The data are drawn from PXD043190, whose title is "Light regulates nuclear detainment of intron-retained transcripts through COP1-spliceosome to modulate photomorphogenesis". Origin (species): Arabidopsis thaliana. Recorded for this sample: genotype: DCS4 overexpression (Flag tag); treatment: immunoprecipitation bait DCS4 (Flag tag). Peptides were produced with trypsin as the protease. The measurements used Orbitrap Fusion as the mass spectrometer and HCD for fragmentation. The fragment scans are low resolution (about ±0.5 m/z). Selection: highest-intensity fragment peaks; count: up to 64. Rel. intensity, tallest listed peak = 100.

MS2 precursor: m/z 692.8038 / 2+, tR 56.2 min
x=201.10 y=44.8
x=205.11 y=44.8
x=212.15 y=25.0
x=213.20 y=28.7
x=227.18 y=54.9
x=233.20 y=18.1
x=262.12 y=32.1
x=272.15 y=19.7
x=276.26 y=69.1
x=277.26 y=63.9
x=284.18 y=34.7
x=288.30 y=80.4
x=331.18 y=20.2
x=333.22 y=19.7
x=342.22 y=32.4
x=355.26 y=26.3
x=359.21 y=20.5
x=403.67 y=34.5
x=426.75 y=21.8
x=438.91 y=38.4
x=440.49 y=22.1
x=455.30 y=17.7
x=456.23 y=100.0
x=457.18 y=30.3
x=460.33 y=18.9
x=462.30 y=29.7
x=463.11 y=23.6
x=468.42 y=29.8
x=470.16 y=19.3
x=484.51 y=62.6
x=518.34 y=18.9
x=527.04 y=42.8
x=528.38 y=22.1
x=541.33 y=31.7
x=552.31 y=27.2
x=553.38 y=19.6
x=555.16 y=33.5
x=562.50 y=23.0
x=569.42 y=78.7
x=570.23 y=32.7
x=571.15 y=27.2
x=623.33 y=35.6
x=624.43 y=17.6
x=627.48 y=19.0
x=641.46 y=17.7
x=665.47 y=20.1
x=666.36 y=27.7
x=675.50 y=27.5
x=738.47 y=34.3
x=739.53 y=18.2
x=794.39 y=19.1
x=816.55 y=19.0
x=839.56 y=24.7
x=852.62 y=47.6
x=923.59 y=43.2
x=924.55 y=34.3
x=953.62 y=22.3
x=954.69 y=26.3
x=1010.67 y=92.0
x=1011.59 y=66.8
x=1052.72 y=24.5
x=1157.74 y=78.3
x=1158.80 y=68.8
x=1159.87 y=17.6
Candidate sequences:
- NPEDIPWAEAGAD, probability 99%
Modifications: none
Formula: C60H85N15O23
Calculated mass: 1383.5943 Da
Error: -0.9 ppm
Matched intensity: 26%
Backbone bonds with an ion: 9 of 12
Observed mass: 1383.593 Da
Peptide ends: one end was not made by the enzyme
Fragment assignments:
x=201.10 y=44.8 n/a
x=205.11 y=44.8 y2
x=212.15 y=25.0 b2
x=213.20 y=28.7 n/a
x=227.18 y=54.9 n/a
x=233.20 y=18.1 n/a
x=262.12 y=32.1 y3
x=272.15 y=19.7 n/a
x=276.26 y=69.1 n/a
x=277.26 y=63.9 n/a
x=284.18 y=34.7 n/a
x=288.30 y=80.4 n/a
x=331.18 y=20.2 n/a
x=333.22 y=19.7 y4
x=342.22 y=32.4 n/a
x=355.26 y=26.3 n/a
x=359.21 y=20.5 n/a
x=403.67 y=34.5 n/a
x=426.75 y=21.8 n/a
x=438.91 y=38.4 n/a
x=440.49 y=22.1 n/a
x=455.30 y=17.7 n/a
x=456.23 y=100.0 b4
x=457.18 y=30.3 b4 iso1
x=460.33 y=18.9 n/a
x=462.30 y=29.7 y5
x=463.11 y=23.6 n/a
x=468.42 y=29.8 n/a
x=470.16 y=19.3 n/a
x=484.51 y=62.6 n/a
x=518.34 y=18.9 n/a
x=527.04 y=42.8 n/a
x=528.38 y=22.1 n/a
x=541.33 y=31.7 n/a
x=552.31 y=27.2 b5-NH3
x=553.38 y=19.6 n/a
x=555.16 y=33.5 n/a
x=562.50 y=23.0 n/a
x=569.42 y=78.7 b5
x=570.23 y=32.7 b5 iso1
x=571.15 y=27.2 n/a
x=623.33 y=35.6 n/a
x=624.43 y=17.6 n/a
x=627.48 y=19.0 n/a
x=641.46 y=17.7 n/a
x=665.47 y=20.1 n/a
x=666.36 y=27.7 b6
x=675.50 y=27.5 n/a
x=738.47 y=34.3 n/a
x=739.53 y=18.2 n/a
x=794.39 y=19.1 n/a
x=816.55 y=19.0 y8
x=839.56 y=24.7 n/a
x=852.62 y=47.6 b7
x=923.59 y=43.2 b8
x=924.55 y=34.3 n/a
x=953.62 y=22.3 n/a
x=954.69 y=26.3 n/a
x=1010.67 y=92.0 n/a
x=1011.59 y=66.8 n/a
x=1052.72 y=24.5 b9
x=1157.74 y=78.3 n/a
x=1158.80 y=68.8 n/a
x=1159.87 y=17.6 n/a